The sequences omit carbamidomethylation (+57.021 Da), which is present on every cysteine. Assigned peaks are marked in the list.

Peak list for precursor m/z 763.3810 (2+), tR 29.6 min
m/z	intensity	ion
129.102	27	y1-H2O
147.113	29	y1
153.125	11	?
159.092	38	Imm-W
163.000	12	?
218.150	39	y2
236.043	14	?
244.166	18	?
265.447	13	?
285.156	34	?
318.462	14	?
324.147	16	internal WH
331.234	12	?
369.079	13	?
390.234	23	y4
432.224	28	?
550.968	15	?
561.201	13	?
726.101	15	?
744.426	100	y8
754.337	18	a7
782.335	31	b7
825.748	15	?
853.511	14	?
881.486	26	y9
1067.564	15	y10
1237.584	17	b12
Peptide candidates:
1. GSWGAWHPGSITAAK, 0.99
Mass error: +0.1 ppm; Matched intensity: 61%; Bonds covered: 7 of 14; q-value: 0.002; Protein: PKD domain containing protein (Fjoh_1410, A5FK25); Position in protein: 324-338; Taxon: Flavobacterium johnsoniae

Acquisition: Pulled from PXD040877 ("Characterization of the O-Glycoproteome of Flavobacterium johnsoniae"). The sample derives from Flavobacterium johnsoniae UW101. Cells fractionated into membrane, soluble and culture fluid; SDS-PAGE, 12 gel bands excised, in-gel trypsin digestion; label-free LC-MS/MS on Orbitrap Fusion Lumos. Recorded for this sample: strain: UW101; extract: SDS-PAGE gel bands, trypsin digest. Proteins were subjected to digestion with trypsin. The data come from Orbitrap Fusion Lumos.